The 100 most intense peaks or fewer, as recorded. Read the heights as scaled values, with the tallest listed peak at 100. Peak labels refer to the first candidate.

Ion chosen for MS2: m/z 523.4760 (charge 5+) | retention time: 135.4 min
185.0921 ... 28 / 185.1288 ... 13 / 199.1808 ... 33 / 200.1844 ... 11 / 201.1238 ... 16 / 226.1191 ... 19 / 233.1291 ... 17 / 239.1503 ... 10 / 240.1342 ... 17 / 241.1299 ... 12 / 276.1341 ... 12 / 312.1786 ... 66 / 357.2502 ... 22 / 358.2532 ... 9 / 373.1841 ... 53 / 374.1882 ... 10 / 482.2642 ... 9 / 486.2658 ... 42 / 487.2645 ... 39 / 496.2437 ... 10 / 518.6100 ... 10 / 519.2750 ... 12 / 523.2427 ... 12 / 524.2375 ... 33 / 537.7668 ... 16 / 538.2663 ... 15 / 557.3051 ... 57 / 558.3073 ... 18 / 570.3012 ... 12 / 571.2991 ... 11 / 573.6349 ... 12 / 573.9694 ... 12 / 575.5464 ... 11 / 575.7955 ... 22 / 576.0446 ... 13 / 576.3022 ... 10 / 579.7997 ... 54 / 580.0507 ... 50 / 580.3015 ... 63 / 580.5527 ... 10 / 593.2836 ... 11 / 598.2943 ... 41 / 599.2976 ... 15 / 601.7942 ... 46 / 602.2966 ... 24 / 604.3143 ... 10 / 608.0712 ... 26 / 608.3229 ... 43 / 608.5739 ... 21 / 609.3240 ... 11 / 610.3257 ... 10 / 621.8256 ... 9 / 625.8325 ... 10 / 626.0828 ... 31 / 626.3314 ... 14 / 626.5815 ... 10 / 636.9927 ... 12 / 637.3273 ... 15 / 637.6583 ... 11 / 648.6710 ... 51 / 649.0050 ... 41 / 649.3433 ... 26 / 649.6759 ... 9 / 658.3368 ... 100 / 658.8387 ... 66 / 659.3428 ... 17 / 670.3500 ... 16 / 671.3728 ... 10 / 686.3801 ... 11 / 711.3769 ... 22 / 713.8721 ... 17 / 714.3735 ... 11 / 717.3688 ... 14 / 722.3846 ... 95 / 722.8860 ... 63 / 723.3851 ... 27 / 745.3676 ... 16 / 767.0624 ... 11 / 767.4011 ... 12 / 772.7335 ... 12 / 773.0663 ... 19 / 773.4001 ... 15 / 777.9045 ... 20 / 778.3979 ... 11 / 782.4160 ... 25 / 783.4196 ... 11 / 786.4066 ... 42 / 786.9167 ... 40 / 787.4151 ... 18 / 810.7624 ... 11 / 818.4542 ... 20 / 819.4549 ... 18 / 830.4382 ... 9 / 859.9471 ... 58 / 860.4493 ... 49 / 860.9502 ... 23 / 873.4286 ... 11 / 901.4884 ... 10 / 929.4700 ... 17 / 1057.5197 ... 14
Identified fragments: {"185.0921": "b2", "312.1786": "y2", "373.1841": "internal TRD", "374.1882": "internal TRD isotope", "486.2658": "internal LTRD", "537.7668": "y7++", "538.2663": "y7++ isotope", "573.6349": "y12+++", "573.9694": "y12+++ isotope", "593.2836": "y8-NH3++", "601.7942": "y8++", "602.2966": "y8++ isotope", "648.6710": "y14+++", "649.0050": "y14+++ isotope", "649.3433": "y14+++ 2nd isotope", "649.6759": "y14+++ 3rd isotope", "658.3368": "y9++", "658.8387": "y9++ isotope", "659.3428": "y9++ 2nd isotope", "670.3500": "b6", "713.8721": "y10-NH3++", "714.3735": "y10-NH3++ isotope", "722.3846": "y10++", "722.8860": "y10++ isotope", "723.3851": "y10++ 2nd isotope", "772.7335": "y17+++", "773.0663": "y17+++ isotope", "773.4001": "y17+++ 2nd isotope", "777.9045": "y11-NH3++", "786.4066": "y11++", "859.9471": "y12++", "860.4493": "y12++ isotope", "860.9502": "y12++ 2nd isotope"}
Sequence: [+42.0106]-AALTRDPQFQKLQQWYREHR - 99%
Modified residues: acetylation on the N-terminus | Monoisotopic mass: 2612.3360 Da | Error: +2.9 ppm | Share of listed intensity explained: 47% | Cleavages seen: 10 of 19 | Observed mass: 2612.344 Da

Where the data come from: Sample organism: Homo sapiens. Recorded for this sample: material: colon mucosa biopsy (sigmoid); clinical group: ulcerative colitis (non-inflamed tissue); method: nanoLC C18, Q Exactive Plus, positive DDA, label-free. Proteolytic enzyme: trypsin. MS/MS fragmentation: HCD.